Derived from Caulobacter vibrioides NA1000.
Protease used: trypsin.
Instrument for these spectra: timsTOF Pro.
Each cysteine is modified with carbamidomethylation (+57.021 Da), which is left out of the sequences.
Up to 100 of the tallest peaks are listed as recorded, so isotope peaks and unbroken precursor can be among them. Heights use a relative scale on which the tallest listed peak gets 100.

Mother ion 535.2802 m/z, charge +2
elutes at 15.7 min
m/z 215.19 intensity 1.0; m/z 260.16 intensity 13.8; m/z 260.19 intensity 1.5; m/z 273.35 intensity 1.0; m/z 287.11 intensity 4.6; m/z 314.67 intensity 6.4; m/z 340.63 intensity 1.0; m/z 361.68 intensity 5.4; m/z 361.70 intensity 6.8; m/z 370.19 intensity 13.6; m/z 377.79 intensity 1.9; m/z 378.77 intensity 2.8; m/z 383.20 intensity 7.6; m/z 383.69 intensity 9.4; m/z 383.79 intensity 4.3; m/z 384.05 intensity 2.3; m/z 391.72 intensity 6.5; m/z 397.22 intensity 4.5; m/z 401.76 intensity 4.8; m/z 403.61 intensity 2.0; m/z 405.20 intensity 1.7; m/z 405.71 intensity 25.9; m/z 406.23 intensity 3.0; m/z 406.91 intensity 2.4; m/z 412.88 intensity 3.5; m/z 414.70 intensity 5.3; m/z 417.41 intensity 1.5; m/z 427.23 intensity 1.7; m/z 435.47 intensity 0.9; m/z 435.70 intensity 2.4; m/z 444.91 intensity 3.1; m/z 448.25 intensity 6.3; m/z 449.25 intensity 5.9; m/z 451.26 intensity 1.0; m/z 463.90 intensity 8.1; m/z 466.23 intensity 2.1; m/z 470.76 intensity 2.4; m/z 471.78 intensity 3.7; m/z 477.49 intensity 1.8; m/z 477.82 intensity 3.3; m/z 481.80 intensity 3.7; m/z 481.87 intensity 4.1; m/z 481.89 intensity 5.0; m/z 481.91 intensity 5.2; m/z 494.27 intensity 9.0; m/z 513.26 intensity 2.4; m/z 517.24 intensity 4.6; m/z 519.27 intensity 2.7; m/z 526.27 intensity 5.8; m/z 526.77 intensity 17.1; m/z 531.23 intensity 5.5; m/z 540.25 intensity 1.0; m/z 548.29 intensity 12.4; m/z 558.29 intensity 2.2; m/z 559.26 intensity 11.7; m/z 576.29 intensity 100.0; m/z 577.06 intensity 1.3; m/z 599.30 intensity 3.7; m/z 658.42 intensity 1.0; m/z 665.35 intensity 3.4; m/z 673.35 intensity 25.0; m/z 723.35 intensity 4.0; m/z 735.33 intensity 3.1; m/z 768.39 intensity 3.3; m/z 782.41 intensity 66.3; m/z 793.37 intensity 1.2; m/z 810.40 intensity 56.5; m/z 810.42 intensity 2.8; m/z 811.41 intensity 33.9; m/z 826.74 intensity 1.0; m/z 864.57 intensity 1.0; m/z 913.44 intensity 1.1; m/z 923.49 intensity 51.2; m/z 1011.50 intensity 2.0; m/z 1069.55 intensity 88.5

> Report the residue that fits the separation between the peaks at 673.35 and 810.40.
Measured gap 137.05 versus residue mass 137.06: a match to histidine (H).

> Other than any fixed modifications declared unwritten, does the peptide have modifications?
No modification to report.

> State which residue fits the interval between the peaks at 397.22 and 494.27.
Gap of 97.05 observed, consistent with residue mass 97.05 for proline (P).

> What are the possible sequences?
RTFGNPHIQ
How sure: 98%

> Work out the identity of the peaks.
260.16: y2
397.22: y3
405.71: b7(2+)
494.27: y4
526.27: prec-H2O(2+)
526.77: prec-NH3(2+)
548.29: a5
558.29: b5-H2O
559.26: b5-NH3
576.29: b5
673.35: b6
782.41: a7
793.37: b7-NH3
810.40: b7
811.41: b7 iso1
913.44: y8
923.49: b8
1069.55: prec

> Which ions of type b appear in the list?
b5, b6, b7 and b8.

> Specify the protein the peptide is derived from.
DUF3126 domain-containing protein (CCNA_02732, A0A0H3C9V5), residues 15 to 23.

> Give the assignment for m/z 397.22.
Identity of m/z 397.22: y3 - the last 3 residues (HIQ), charge 1+.

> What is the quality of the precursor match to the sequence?
We calculate m/z 535.2805, so the error is -0.6 ppm.